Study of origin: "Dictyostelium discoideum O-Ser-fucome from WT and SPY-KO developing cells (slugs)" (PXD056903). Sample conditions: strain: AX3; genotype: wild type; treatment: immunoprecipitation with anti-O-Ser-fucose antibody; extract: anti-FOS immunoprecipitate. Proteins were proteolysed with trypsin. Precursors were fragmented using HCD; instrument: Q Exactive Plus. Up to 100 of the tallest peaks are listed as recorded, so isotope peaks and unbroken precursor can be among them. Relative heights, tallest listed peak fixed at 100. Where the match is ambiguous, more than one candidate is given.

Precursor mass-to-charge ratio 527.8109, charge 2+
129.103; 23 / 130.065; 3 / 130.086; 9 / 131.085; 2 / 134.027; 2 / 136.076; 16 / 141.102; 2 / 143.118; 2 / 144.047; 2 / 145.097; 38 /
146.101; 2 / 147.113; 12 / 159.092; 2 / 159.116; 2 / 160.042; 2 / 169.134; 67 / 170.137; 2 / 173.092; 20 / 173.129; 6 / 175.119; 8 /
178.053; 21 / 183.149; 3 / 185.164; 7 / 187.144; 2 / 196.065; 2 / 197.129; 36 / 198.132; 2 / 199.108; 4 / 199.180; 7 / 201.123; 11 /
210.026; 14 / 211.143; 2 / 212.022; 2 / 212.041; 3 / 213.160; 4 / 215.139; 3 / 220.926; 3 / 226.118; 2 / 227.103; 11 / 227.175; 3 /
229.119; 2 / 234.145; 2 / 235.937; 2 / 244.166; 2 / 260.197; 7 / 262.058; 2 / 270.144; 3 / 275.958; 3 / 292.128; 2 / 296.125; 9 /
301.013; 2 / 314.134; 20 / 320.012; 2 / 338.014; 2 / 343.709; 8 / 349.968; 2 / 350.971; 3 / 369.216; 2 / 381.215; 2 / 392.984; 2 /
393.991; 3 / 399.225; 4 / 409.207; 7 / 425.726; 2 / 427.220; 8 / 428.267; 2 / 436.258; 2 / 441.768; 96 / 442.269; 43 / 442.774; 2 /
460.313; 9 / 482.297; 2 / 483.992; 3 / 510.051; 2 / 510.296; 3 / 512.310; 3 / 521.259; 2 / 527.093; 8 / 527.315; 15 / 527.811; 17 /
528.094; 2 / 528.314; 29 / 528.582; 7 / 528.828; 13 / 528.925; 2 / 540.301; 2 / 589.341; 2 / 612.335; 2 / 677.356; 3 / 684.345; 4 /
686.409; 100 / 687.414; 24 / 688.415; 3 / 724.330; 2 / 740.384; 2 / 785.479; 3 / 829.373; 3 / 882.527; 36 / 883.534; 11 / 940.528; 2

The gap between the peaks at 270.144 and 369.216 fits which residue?
With a residue mass of 99.068, valine (V) matches the gap of 99.072.

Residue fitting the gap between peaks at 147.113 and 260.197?
The interval measures 113.084 and matches leucine or isoleucine (L/I), residue mass 113.084.

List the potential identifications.
TAPVPESILK 99%

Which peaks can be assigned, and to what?
147.113 = y1 | 260.197 = y2 | 460.313 = y4 | 686.409 = y6 | 343.709 = y6^2+ | 785.479 = y7 | 882.527 = y8 | 441.768 = y8^2+ | 173.092 = b2 | 270.144 = b3 | 369.216 = b4 | 129.103 = y1-18 | 130.086 = y1-17 | 145.097 = a2 | 527.811 = precursor^2+ | 169.134 = int PV-28 | 173.129 = int SI-28 | 197.129 = int PV | 199.108 = int PE-28 | 199.180 = int IL-28 | 201.123 = int SI | 227.103 = int PE | 227.175 = int IL | 296.125 = int PES-18 | 314.134 = int PES | 427.220 = int PESI | 540.301 = int PESIL | 146.101 = a2 isotope | 170.137 = int PV-28 isotope | 198.132 = int PV isotope | 442.269 = y8^2+ isotope | 442.774 = y8^2+ 2nd isotope | 687.414 = y6 isotope | 688.415 = y6 2nd isotope | 883.534 = y8 isotope

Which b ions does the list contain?
b2, b3 and b4.

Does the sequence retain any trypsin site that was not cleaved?
The peptide contains none.

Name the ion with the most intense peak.
m/z 686.409, ion y6, the last 6 residues (PESILK), charge 1+.

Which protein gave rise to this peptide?
Large ribosomal subunit protein uL30 (rpl7, P11874), residues 9 to 18.